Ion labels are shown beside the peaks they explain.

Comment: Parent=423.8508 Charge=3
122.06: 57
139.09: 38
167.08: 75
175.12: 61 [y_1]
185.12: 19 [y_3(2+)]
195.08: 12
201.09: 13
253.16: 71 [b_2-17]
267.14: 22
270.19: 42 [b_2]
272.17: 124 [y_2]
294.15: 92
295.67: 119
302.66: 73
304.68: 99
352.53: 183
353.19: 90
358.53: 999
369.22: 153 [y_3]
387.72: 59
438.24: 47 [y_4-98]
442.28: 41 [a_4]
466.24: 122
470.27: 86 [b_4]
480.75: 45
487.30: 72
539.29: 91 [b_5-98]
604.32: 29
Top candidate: LRAES(ph)PS(ph)PPR
Estimated probability: 0.99
Modifications: phosphorylation on S5 and phosphorylation on S7
Elemental formula: C47H82N16O21P2
Monoisotopic mass: 1268.5316 Da
Precursor error: -0.8 ppm
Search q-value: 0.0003
Source protein: Motor neuron and pancreas homeobox protein 1 (MNX1, P50219)
Position in protein: 73-82
Organism: Homo sapiens
Neutral mass: 1268.531 Da
Residues the ladder does not order: L1-R2, A3-E4, S5-S7

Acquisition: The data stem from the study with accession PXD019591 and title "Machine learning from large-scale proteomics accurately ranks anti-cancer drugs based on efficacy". Sample source (organism): Homo sapiens. Sample conditions: material: cancer cell line. Proteolysis: trypsin. Spectra from Q Exactive Plus.